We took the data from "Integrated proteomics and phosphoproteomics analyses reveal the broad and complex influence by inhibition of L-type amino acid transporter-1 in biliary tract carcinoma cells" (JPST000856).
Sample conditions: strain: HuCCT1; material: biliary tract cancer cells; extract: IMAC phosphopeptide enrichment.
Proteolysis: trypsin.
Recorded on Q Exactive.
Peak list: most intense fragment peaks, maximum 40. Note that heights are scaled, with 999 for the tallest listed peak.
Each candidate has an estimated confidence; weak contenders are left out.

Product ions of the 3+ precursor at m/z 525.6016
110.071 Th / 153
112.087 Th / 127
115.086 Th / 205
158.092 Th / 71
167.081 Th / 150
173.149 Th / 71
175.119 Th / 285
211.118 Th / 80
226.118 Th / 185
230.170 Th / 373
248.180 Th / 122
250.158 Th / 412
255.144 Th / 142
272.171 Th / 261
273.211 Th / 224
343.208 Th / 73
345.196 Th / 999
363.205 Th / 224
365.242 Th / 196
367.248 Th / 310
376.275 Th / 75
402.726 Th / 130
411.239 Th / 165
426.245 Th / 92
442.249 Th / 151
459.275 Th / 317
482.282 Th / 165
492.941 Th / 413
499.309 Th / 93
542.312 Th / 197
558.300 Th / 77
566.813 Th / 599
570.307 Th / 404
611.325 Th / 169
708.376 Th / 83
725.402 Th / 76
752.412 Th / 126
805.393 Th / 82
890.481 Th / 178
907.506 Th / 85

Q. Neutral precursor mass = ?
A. 1573.783 Da. Working: subtract the proton mass 1.00728 from the m/z, then multiply by 3.

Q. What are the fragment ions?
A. 175.119 -> y1 | 272.171 -> y2 | 499.309 -> y4 | 250.158 -> y4++ | 725.402 -> y6 | 363.205 -> y6++ | 345.196 -> b1 | 442.249 -> b2 | 570.307 -> b3 | 158.092 -> y1-NH3 | 255.144 -> y2-NH3 | 482.282 -> y4-NH3 | 611.325 -> y5-NH3 | 708.376 -> y6-NH3 | 907.506 -> y8-H3PO4 | 566.813 -> y10-H3PO4++ | 752.412 -> b5-H3PO4 | 542.312 -> a3 | 492.941 -> parent-H3PO4+++ | 226.118 -> PQ internal | 112.087 -> imm(R-NH3) | 230.170 -> whole tag

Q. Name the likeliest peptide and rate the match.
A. [TMT6plex]-DPQLS[Phospho]PEARPR
Confidence: very strong
Not ruled out: n/a